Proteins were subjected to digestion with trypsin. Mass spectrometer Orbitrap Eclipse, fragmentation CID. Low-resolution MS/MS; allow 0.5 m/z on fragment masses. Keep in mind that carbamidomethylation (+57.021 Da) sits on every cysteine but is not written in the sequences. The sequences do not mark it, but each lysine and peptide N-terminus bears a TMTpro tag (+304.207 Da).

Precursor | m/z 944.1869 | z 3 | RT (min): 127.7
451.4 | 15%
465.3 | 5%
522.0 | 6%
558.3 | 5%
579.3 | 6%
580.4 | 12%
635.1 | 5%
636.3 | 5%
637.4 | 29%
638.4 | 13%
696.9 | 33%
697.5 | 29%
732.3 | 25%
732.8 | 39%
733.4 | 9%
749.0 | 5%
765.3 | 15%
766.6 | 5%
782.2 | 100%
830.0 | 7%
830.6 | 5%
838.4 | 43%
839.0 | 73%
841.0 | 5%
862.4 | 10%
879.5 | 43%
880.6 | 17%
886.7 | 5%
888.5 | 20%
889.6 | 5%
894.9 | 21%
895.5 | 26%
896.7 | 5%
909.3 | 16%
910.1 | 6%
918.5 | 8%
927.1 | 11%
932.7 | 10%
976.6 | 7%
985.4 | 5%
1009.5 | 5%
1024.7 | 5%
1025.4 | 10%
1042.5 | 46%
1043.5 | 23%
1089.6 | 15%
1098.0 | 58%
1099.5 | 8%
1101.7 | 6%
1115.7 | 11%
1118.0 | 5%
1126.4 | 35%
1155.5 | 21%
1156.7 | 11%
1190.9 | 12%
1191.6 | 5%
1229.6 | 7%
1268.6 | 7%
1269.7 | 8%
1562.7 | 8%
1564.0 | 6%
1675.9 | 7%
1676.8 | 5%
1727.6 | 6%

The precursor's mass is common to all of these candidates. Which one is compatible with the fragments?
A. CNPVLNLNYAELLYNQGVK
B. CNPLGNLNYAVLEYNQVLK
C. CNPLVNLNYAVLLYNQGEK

Answer: C (CNPLVNLNYAVLLYNQGEK). How many b and y ions match? 7 for A, 5 for B and 18 for C.

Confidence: 0.99
Matched peaks:
451.4: y1
580.4: y2
637.4: y3
765.3: y4
879.5: y5
1042.5: y6
1268.6: y8
465.3: b1
579.3: b2
888.5: b5
1115.7: b7
558.3: b7^2
1229.6: b8
696.9: b9^2
732.8: b10^2
782.2: b11^2
1675.9: b12
838.4: b12^2
894.9: b13^2
976.6: b14^2
1098.0: b16^2
1190.9: b18^2
862.4: y5-NH3
1025.4: y6-NH3
985.4: b6-NH3
1126.4: b17^2 or y17^2
638.4: y3 isotope
880.6: y5 isotope
889.6: b5 isotope
1043.5: y6 isotope
1676.8: b12 isotope